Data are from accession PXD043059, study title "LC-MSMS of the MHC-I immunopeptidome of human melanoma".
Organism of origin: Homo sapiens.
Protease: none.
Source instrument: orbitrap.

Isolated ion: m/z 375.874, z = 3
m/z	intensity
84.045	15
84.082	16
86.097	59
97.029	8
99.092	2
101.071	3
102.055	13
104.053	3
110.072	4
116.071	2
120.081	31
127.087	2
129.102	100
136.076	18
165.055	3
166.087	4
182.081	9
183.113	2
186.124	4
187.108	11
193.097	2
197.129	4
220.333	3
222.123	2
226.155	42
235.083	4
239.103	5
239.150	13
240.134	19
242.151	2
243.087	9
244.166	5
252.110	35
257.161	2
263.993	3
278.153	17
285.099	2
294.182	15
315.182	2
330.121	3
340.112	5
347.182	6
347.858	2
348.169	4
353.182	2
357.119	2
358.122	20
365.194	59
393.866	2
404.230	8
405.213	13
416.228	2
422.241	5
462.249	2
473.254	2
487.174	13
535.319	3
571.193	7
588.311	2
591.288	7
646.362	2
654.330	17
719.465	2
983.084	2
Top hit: NHLPEIQKF, probability 0.99
Modifications: none
Molecular formula: C52H80N14O14
Theoretical neutral mass: 1124.5978 Da
From protein: Mitochondrial inner membrane protein OXA1L (OXA1L, Q15070)
Protein positions: 171-179
Neutral mass: 1124.600 Da
Residues whose order the peaks leave open: N1-H2
Assigned peaks:
Imm-E-18	84.045
Imm-K-17	84.082
Imm-L/I	86.097
Imm-Q	101.071
Imm-E	102.055
Imm-H	110.072
Imm-F	120.081
y1	166.087
b2-17	235.083
b2	252.110
y2	294.182
b3-18	347.182
b3-17	348.169
b3	365.194
y3-18	404.230
y3-17	405.213
y3	422.241
b4	462.249
b5	591.288
y5-18	646.362